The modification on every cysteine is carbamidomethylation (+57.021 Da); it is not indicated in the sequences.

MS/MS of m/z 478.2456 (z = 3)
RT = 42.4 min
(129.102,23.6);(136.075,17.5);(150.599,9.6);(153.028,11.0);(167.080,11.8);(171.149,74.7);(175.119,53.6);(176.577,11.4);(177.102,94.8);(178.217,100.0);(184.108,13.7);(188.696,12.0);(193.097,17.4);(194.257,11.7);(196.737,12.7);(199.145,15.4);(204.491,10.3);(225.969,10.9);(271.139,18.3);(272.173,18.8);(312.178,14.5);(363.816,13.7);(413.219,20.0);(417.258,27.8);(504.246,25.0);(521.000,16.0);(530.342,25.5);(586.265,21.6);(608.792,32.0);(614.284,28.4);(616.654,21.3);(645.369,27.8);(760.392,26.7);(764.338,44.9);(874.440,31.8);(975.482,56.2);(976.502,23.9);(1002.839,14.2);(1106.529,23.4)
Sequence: VVQMTNDDIK[GG]R (firm, 99%)
Formula: C58H101N19O21S; Theoretical neutral mass: 1431.7140 Da; Precursor error: +0.7 ppm; Intensity explained: 38%; Source protein: Ephrin type-A receptor 2 (EPHA2, P29317); Location: 936-946; Species: Homo sapiens; Order taken from the database: none
Fragment assignments:
ion	m/z
y1+ +R	175.119
y2+ +K[GG]	417.258
y3+ +I	530.342
y4+ +D	645.369
y5+ +D	760.392
y6+ +N	874.440
y7+ +T	975.482
y8+ +M	1106.529
b2+ +VV	199.145
y9-H2O++	608.792
a2+	171.149

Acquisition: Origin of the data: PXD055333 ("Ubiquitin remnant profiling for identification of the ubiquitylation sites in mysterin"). Sampled organism(s): Homo sapiens. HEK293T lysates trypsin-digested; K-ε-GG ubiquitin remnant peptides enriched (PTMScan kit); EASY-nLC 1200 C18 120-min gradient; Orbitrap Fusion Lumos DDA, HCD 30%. Sample conditions: strain: HEK293T; material: cells; genotype: mysterin RING finger mutant (H4014N) overexpression; extract: K-ε-GG ubiquitin remnant peptide enrichment. For digestion, trypsin was used. Acquired on Orbitrap Fusion Lumos with HCD.